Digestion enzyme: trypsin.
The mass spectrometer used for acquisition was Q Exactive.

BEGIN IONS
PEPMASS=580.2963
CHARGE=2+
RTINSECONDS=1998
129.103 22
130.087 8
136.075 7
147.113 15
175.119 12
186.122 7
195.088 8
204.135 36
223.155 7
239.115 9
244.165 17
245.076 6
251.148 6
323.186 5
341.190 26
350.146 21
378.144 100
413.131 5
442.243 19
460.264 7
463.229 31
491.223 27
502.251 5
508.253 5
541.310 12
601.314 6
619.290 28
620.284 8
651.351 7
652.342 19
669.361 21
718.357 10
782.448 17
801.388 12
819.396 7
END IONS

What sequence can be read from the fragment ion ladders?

A neutral mass of 1158.578 Da follows from the precursor at m/z 580.2963 with charge 2+.

y series from the C-terminal end, starting value H2O + H+ (19.018):
y1 147.113: +128.095 = K
y2 204.135: +57.022 = G
y3 341.190: +137.055 = H
y4 442.243: +101.053 = T
y5 541.310: +99.067 = V
y6 669.361: +128.051 = Q
y7 782.448: +113.087 = L/I
Beyond the last y ion, up to the whole peptide (MH+): 377.14 = a gap of unknown composition

b series, read from the N-terminus, starting from a proton (1.007):
b 378.144: +377.137 = a gap of unknown composition
b 491.223: +113.079 = L/I
b 619.290: +128.067 = Q
b 718.357: +99.067 = V
b 819.396: +101.039 = T
From the final b ion to the whole peptide (MH+ minus water): 322.18 = a gap of unknown composition

So far the sequence reads (377.137 Da)LQVTHGK, with masses in place of the unread parts. I and L are not distinguished.

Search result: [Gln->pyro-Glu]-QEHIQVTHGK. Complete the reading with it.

377.137 Da is [Gln->pyro-Glu]-QEH, whose residues add up to 377.134.
The peptide's calculated mass is 1158.578 Da.

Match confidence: 99%
Peak labels: y1-H2O 129.103, y1-NH3 130.087, y1 147.113, y2-H2O 186.122, internal HG 195.088, y2 204.135, internal TH 239.115, y3-H2O 323.186, y3 341.190, a3 350.146, b3 378.144, y4 442.243, y8(2+) 460.264, a4 463.229, b4 491.223, internal EHIQ 508.253, y5 541.310, b5 619.290, y6-H2O 651.351, y6-NH3 652.342, y6 669.361, b6 718.357, y7 782.448, b7-H2O 801.388, b7 819.396